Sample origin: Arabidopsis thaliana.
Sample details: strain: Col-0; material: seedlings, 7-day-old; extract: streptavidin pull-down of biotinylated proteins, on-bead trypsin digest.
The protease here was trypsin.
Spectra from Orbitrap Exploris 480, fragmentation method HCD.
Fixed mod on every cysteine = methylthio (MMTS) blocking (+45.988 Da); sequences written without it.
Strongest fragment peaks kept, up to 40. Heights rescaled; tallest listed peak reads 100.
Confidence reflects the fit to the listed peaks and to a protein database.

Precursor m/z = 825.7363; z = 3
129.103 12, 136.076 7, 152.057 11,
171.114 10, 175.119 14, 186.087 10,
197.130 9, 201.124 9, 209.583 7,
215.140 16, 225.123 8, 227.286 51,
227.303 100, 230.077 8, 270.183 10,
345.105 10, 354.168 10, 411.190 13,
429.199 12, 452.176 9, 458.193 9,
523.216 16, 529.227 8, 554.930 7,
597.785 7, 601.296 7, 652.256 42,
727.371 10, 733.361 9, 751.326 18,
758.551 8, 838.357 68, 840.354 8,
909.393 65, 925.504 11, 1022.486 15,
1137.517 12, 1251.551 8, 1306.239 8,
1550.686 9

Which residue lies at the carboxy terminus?
Residue: arginine (R).

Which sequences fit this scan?
EIEGIGQVVALDNDLASVEACQR
Reliability: 0.99
Lower-ranked matches: nothing close

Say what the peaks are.
171.114 is internal GI; 175.119 is y(1); 186.087 is internal GQ; 215.140 is a(2); 225.123 is b(2)-H2O; 230.077 is internal DN; 270.183 is internal VVA; 345.105 is internal DND; 354.168 is b(3)-H2O; 411.190 is b(4)-H2O; 429.199 is b(4); 452.176 is y(3); 458.193 is internal LDND; 523.216 is y(4); 652.256 is y(5); 727.371 is b(7); 751.326 is y(6); 838.357 is y(7); 909.393 is y(8); 925.504 is b(9); 1022.486 is y(9); 1137.517 is y(10); 1251.551 is y(11); 1550.686 is y(14)

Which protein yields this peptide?
tRNA (guanine(26)-N(2))-dimethyltransferase 2 (At3g02320, Q9SRU7), residues 141 to 163; number of other genes with the same peptide: 2.

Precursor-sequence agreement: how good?
That is an error of +3.6 ppm, since the calculated m/z is 825.7333.